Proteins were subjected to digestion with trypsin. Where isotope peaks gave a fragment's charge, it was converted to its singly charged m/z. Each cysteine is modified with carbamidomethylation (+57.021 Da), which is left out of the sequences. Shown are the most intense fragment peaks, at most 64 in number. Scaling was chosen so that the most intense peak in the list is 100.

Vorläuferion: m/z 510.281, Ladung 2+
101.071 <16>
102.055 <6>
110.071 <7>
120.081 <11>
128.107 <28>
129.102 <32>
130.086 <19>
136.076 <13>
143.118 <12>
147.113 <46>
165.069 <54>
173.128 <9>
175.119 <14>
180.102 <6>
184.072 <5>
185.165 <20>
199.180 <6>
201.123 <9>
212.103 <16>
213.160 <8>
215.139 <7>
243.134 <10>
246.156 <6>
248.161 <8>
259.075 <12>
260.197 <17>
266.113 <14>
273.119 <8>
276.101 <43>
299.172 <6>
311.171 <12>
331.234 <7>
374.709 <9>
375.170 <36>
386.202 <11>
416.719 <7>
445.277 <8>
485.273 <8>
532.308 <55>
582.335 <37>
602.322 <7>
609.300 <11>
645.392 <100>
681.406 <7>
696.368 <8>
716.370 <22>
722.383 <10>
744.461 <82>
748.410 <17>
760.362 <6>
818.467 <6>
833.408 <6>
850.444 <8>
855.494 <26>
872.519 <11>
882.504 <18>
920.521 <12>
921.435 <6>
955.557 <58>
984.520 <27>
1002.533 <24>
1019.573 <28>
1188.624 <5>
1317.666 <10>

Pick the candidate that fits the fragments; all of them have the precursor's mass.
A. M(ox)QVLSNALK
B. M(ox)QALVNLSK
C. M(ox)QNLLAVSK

Choose A, M(ox)QVLSNALK.

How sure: confident, 99%
Interpreted peaks:
* 101.071 = imm. Q
* 129.102 = y1-H2O
* 130.086 = y1-NH3
* 147.113 = y1
* 212.103 = b2-CH4SO
* 259.075 = b2-NH3
* 260.197 = y2
* 273.119 = internal-SNA
* 276.101 = b2
* 299.172 = internal-NAL
* 311.171 = b3-CH4SO
* 331.234 = y3
* 375.170 = b3
* 386.202 = internal-LSNA
* 445.277 = y4
* 532.308 = y5
* 645.392 = y6
* 696.368 = b7-CH4SO
* 744.461 = y7
* 760.362 = b7
* 855.494 = y8-NH3
* 872.519 = y8